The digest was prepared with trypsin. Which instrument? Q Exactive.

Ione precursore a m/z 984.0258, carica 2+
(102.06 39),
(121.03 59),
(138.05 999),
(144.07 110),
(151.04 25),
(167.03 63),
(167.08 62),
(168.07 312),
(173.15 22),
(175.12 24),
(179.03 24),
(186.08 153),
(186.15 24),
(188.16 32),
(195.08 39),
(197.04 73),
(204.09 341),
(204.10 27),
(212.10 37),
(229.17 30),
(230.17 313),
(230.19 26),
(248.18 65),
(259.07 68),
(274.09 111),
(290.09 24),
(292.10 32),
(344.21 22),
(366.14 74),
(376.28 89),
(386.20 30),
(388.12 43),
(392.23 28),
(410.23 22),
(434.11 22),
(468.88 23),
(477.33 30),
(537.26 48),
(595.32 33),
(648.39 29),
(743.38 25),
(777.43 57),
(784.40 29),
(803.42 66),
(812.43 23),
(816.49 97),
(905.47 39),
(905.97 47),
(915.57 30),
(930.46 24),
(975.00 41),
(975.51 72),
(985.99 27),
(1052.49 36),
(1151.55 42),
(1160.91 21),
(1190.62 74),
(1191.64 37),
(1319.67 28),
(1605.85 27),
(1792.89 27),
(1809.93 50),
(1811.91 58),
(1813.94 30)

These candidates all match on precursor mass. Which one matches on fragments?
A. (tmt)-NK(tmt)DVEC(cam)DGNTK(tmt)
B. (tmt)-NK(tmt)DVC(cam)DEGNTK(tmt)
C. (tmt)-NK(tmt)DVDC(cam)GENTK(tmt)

Answer: B ((tmt)-NK(tmt)DVC(cam)DEGNTK(tmt)).

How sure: 99%
Peaks accounted for: imm E (102.06) | intact tag (230.17) | b1 (344.21) | y1 (376.28) | y2 (477.33) | y4 (648.39) | y5 (777.43) | y10-H2O(2+) (803.42) | y10(2+) (812.43) | b3 (816.49) | b4 (915.57) | prec-H2O(2+) (975.00) | prec-NH3(2+) (975.51) | y7 (1052.49) | y8 (1151.55) | b6 (1190.62) | b7 (1319.67) | y10-H2O (1605.85)